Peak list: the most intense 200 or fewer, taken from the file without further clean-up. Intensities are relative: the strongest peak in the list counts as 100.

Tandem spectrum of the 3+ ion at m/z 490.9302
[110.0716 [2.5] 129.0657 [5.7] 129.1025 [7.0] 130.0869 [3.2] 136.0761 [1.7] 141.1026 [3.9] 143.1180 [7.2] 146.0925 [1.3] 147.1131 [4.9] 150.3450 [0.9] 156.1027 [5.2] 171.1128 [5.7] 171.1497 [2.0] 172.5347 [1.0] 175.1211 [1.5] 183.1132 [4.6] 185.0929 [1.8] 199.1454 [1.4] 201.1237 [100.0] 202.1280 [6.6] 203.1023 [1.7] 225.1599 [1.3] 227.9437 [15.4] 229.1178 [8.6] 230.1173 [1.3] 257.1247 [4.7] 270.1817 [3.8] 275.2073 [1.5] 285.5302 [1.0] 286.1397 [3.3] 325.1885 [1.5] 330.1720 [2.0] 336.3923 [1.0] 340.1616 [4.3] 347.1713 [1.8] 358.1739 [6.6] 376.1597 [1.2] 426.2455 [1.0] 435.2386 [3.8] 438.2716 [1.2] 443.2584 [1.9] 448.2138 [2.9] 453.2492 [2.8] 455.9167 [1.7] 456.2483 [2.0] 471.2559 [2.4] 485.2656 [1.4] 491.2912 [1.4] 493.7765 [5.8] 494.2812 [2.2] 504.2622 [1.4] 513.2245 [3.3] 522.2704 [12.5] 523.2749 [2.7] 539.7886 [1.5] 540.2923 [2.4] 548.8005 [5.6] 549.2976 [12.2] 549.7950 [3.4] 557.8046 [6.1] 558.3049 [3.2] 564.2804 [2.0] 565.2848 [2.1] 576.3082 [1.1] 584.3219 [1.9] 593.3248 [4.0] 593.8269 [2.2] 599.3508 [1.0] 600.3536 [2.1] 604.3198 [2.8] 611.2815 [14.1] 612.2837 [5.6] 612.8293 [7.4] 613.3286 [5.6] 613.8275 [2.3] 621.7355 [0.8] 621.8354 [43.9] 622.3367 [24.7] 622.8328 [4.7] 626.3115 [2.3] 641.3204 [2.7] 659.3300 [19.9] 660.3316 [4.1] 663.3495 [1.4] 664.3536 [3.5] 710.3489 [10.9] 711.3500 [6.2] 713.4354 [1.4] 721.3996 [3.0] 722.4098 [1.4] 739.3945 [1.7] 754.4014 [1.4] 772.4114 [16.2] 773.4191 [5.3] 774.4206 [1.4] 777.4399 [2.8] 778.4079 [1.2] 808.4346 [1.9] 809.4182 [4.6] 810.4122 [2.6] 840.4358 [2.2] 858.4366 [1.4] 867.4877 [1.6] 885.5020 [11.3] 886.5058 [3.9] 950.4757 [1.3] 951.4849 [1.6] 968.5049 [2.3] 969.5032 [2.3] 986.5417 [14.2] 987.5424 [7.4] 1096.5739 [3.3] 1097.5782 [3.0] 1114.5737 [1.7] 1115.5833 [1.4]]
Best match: DIGAQTLLHSC(+57.02)KK [very high]
Molecular formula: C62H107N19O20S
Error: +1.8 ppm
Share of listed intensity explained: 71%
Cleavages seen: 11 of 12
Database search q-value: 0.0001
Observed mass: 1469.769 Da
Stretches of unproven order: D1-I2
Matched peaks:
110.0716	Imm-H
129.0657	int GA
129.1025	y1-18
130.0869	y1-17
143.1180	int IG-28
147.1131	y1
171.1128	int IG
201.1237	a2
202.1280	a2 isotope
229.1178	b2
257.1247	int GAQ
275.2073	y2
286.1397	b3
330.1720	y5^2
358.1739	int GAQT
435.2386	y3
443.2584	y7^2
485.2656	y8-17^2
493.7765	y8^2
494.2812	y8^2 isotope
504.2622	y4-18
513.2245	int HSC(+57.02)K
522.2704	y4
523.2749	y4 isotope
548.8005	y9-18^2
549.2976	y9-17^2
549.7950	y9-17^2 isotope
557.8046	y9^2
558.3049	y9^2 isotope
584.3219	y10-18^2
593.3248	y10^2
593.8269	y10^2 isotope
612.8293	y11-18^2
613.3286	y11-18^2 isotope
613.8275	y11-18^2 2nd isotope
621.8354	y11^2
622.3367	y11^2 isotope
622.8328	y11^2 2nd isotope
641.3204	y5-18
659.3300	y5
660.3316	y5 isotope
754.4014	y6-18
772.4114	y6
773.4191	y6 isotope
774.4206	y6 2nd isotope
867.4877	y7-18
885.5020	y7
886.5058	y7 isotope
986.5417	y8
987.5424	y8 isotope

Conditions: Species listed for the study: Mus musculus and Heterocephalus glaber. Sample details: extract: in-gel tryptic digest. Peptides were produced with trypsin as the protease. Mass spectrometer: Orbitrap Exploris 480. Fragmentation method: HCD.